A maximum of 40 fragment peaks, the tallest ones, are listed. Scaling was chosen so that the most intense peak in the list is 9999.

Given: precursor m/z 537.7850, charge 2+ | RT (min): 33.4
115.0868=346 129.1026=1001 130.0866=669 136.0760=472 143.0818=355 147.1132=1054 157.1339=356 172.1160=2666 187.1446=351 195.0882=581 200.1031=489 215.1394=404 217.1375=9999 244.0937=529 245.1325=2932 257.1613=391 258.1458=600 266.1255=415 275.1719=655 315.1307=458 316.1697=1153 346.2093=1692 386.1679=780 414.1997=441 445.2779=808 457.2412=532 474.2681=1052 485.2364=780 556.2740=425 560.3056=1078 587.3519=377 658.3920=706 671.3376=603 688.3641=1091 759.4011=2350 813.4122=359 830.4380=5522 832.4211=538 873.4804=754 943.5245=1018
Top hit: MLAAQDVAQK
Estimated confidence: near certain
Alternative assignments: none close
Modified residues: none
Error: +1.4 ppm
Intensity explained: 78%
Cleavages seen: 9 of 9
Protein's organism: Danio rerio
Stretches of unproven order: none
Assigned peaks:
115.0868=346 [internal AA-CO] 129.1026=1001 [y1-H2O] 130.0866=669 [y1-NH3] 136.0760=472 [unassigned] 143.0818=355 [internal AA] 147.1132=1054 [y1] 157.1339=356 [unassigned] 172.1160=2666 [unassigned] 187.1446=351 [unassigned] 195.0882=581 [unassigned] 200.1031=489 [internal AQ] 215.1394=404 [unassigned] 217.1375=9999 [a2] 244.0937=529 [internal QD] 245.1325=2932 [b2] 257.1613=391 [y2-H2O] 258.1458=600 [y2-NH3] 266.1255=415 [unassigned] 275.1719=655 [y2] 315.1307=458 [internal AQD] 316.1697=1153 [b3] 346.2093=1692 [y3] 386.1679=780 [internal AAQD] 414.1997=441 [internal AQDV] 445.2779=808 [y4] 457.2412=532 [unassigned] 474.2681=1052 [unassigned] 485.2364=780 [unassigned] 556.2740=425 [unassigned] 560.3056=1078 [y5] 587.3519=377 [unassigned] 658.3920=706 [unassigned] 671.3376=603 [y6-NH3] 688.3641=1091 [y6] 759.4011=2350 [y7] 813.4122=359 [y8-NH3] 830.4380=5522 [y8] 832.4211=538 [unassigned] 873.4804=754 [unassigned] 943.5245=1018 [y9]

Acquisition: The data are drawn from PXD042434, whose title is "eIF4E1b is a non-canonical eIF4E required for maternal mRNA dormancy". The analysed material came from Danio rerio. The study asks how the germline-specific cap-binding protein eIF4E1b stores and represses maternal mRNAs in zebrafish. Interaction partners were identified by anti-GFP immunoprecipitation with mass spectrometry from oocytes and embryos expressing GFP-tagged eIF4E1b or eIF4E1c, with wild-type lysates as bead controls. TMT proteomics of embryo stages and proteomics of mutant gonads were also performed. Proteolysis was carried out with trypsin. Fragment ions were generated by HCD.